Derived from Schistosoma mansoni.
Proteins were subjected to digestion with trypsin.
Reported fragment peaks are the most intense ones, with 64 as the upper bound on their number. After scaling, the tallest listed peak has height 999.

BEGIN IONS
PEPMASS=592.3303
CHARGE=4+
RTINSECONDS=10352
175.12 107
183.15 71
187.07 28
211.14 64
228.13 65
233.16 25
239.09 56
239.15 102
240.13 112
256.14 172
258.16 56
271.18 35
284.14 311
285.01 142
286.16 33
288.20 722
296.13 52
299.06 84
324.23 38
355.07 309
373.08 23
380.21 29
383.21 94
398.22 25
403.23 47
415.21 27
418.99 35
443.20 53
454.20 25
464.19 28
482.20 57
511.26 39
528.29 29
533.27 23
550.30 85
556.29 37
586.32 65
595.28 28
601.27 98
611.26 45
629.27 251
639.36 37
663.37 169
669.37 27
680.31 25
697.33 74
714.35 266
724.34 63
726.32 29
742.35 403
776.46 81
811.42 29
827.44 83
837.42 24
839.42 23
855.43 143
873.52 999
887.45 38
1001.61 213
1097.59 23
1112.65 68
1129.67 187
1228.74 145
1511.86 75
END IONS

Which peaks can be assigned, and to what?
m/z 175.12: y(1) +R
m/z 288.20: y(2) +I
m/z 403.23: y(3) +D
m/z 550.30: y(4) +F
m/z 776.46: y(6) +II
m/z 873.52: y(7) +P
m/z 1001.61: y(8) +K
m/z 1129.67: y(9) +Q
m/z 1228.74: y(10) +V
m/z 1511.86: y(12) +PW
m/z 187.07: b(2) +GE
m/z 482.20: b(5) +GTH
m/z 629.27: b(6) +F
m/z 742.35: b(7) +I
m/z 855.43: b(8) +I
m/z 271.18: y(2)-NH3
m/z 533.27: y(4)-NH3
m/z 1112.65: y(9)-NH3
m/z 464.19: b(5)-H2O
m/z 611.26: b(6)-H2O
m/z 724.34: b(7)-H2O
m/z 837.42: b(8)-H2O
m/z 454.20: a(5)
m/z 601.27: a(6)
m/z 827.44: a(8)
m/z 183.15: int. IP-CO
m/z 211.14: int. IP
m/z 228.13: int. VQ
m/z 256.14: int. PW-CO
m/z 258.16: int. WV-CO
m/z 284.14: int. PW
m/z 286.16: int. WV
m/z 296.13: int. GTH
m/z 324.23: int. IIP
m/z 383.21: int. PWV
m/z 398.22: int. HFI
m/z 443.20: int. GTHF
m/z 586.32: int. PIIFD
m/z 639.36: int. PWVQK

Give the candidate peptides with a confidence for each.
GEGTHFIIPWVQKPIIFDIR - 99%